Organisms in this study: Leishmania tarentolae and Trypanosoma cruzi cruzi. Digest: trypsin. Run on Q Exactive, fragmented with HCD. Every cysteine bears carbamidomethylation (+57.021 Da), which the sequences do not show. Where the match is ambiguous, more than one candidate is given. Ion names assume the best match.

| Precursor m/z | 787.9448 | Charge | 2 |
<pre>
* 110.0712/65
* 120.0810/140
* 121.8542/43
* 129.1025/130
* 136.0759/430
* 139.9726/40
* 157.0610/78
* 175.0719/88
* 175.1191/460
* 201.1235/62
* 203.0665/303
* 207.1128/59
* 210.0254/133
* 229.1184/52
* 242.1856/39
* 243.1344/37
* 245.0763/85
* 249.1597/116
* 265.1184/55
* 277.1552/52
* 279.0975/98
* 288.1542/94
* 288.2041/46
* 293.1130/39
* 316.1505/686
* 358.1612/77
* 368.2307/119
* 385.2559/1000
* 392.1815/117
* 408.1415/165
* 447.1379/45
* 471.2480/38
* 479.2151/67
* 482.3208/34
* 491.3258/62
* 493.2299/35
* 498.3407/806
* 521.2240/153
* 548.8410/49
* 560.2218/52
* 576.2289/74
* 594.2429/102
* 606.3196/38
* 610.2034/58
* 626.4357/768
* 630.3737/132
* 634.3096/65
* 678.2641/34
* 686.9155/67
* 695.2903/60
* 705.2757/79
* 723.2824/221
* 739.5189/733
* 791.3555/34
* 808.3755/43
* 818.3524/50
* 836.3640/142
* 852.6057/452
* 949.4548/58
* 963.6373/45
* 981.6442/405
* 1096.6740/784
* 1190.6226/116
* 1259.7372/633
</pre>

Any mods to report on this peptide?
No, there is none to report.

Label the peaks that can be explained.
136.08 is Imm-Y, 175.07 is a2, 175.12 is y1, 201.12 is internal DI-CO, 203.07 is b2, 229.12 is internal DI, 242.19 is internal LK, 243.13 is internal EL, 245.08 is internal DE, 249.16 is internal IY-CO, 277.16 is internal IY, 279.10 is internal YD, 288.15 is a3, 288.20 is y2, 316.15 is b3, 358.16 is internal DEL, 368.23 is y3-NH3, 385.26 is y3, 392.18 is internal DIY, 408.14 is internal YDE, 471.25 is internal DELL, 479.22 is b4, 482.32 is y8-H2O++, 491.33 is y8++, 498.34 is y4, 521.22 is internal IYDE, 548.84 is y9++, 576.23 is b5-H2O, 594.24 is b5, 626.44 is y5, 630.37 is y10++, 686.92 is y11++, 695.29 is a6, 705.28 is b6-H2O, 723.28 is b6, 739.52 is y6, 808.38 is a7, 818.35 is b7-H2O, 836.36 is b7, 852.61 is y7, 949.45 is b8, 963.64 is y8-H2O, 981.64 is y8, 1096.67 is y9, 1190.62 is b10, 1259.74 is y10

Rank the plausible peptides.
  SDIYDELLKLPLR - high